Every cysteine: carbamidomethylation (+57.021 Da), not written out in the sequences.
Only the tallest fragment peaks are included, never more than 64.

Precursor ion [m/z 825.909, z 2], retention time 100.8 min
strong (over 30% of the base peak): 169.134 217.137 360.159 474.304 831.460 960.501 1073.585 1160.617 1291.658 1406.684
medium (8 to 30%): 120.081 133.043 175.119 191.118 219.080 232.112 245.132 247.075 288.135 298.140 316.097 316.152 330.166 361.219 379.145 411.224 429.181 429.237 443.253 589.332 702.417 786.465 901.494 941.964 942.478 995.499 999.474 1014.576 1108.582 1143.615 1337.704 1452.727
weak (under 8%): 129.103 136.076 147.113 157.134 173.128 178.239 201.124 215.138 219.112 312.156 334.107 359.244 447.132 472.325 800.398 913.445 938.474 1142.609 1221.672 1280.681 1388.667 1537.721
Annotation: [(175.119, "y1 +R"), (361.219, "y3 +SV"), (474.304, "y4 +L"), (589.332, "y5 +D"), (702.417, "y6 +L"), (831.460, "y7 +E"), (960.501, "y8 +E"), (1073.585, "y9 +I"), (1160.617, "y10 +S"), (1291.658, "y11 +M"), (1406.684, "y12 +D"), (1537.721, "y13 +M"), (245.132, "b2 +LM"), (360.159, "b3 +D"), (1142.609, "y10-H2O"), (1388.667, "y12-H2O"), (217.137, "a2"), (173.128, "internal-SI-CO"), (201.124, "internal-SI"), (219.080, "internal-MS"), (247.075, "internal-MD"), (298.140, "internal-DLS-H2O"), (312.156, "internal-SIE-H2O"), (316.097, "internal-DMS-H2O"), (316.152, "internal-DLS"), (330.166, "internal-SIE"), (334.107, "internal-DMS"), (429.237, "internal-LDLS")]
Interpretation: LMDMSIEELDLSVR
Conf.: very high
Modifications: none; Chemical formula: C69H119N17O25S2; Theoretical neutral mass: 1649.8004 Da; Explained intensity: 63%; Cleavages seen: 12 of 13; Residues the ladder does not order: S12-V13
Another precursor seems to contribute: FACVDGPEFDGHEIDWQLALR, charge 3, m/z 825.72; its peaks: b2 219.112, b3 379.145, y4 472.325, y6 786.465, y7 901.494, y8 1014.576, y9 1143.615, y10 1280.681, y11 1337.704, y12 1452.727

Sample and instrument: Species: Moorella thermoacetica ATCC 39073. Recorded for this sample: strain: ATCC 39073. The peptides come from proteins digested with trypsin. Spectra from Orbitrap Fusion Lumos, fragmentation method HCD.